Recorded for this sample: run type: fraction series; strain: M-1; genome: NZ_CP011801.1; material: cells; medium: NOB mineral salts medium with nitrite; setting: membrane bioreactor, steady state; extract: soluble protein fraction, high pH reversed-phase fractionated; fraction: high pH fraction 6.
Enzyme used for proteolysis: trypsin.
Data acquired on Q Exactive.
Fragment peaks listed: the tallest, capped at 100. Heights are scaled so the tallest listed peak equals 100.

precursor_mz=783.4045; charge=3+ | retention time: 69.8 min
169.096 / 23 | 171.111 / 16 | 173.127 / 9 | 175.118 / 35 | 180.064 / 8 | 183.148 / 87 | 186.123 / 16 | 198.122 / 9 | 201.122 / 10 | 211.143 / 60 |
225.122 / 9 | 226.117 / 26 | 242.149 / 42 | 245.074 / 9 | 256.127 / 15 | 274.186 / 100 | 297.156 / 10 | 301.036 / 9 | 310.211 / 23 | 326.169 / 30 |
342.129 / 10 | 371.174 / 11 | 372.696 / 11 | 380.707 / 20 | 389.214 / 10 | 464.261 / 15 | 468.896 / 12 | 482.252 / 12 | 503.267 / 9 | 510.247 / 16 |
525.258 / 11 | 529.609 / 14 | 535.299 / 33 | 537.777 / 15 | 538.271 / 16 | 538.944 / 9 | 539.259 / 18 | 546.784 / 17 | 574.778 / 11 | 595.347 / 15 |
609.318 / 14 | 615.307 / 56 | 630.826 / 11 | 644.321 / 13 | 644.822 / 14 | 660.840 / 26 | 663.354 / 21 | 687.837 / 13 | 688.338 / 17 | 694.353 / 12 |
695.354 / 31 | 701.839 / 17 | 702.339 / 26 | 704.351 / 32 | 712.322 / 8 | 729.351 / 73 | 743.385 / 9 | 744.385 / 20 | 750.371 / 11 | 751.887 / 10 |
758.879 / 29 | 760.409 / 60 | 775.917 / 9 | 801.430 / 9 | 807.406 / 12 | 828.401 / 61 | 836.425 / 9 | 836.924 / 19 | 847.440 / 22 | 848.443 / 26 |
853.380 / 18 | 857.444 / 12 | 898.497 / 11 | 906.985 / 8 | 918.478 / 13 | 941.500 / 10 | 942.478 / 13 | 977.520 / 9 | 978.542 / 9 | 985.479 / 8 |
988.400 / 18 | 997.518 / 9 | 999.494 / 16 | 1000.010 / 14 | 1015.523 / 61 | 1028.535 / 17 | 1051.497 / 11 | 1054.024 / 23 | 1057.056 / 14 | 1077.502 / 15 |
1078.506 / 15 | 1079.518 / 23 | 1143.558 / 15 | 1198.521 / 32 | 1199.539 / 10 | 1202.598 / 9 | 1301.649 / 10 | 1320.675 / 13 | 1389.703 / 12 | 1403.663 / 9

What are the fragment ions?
{"175.12": "y_1+", "274.19": "y_2+", "389.21": "y_3+", "615.31": "y_5+", "729.35": "y_6+", "941.50": "y_8+", "1028.54": "y_9+", "1143.56": "y_10+", "1054.02": "y_18++", "242.15": "b_2+", "503.27": "b_8++", "546.78": "b_9++", "1320.68": "b_11+", "660.84": "b_11++", "704.35": "b_12++", "712.32": "y_6-NH3+", "225.12": "b_2-NH3+", "743.39": "b_6-H2O+", "744.39": "b_6-NH3+", "372.70": "b_6-NH3++", "537.78": "b_9-H2O++", "538.27": "b_9-NH3++", "1389.70": "b_12-H2O+", "695.35": "b_12-H2O++", "751.89": "b_13-H2O++", "801.43": "b_14-H2O++", "342.13": "internal-PED"}

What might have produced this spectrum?
  IQHERPMLSLDSLVNPEDVR [99%]
Likely co-fragmented peptide: IPIDPAIRDGGDTGHPIVVADPASPQAAAFR, 4+, precursor 781.91. Ions: b_2+ 211.14, y_4+ 464.26, y_5+ 535.30, y_6+ 663.35, y_7+ 760.41, y_8+ 847.44, y_9+ 918.48, y_10+ 1015.52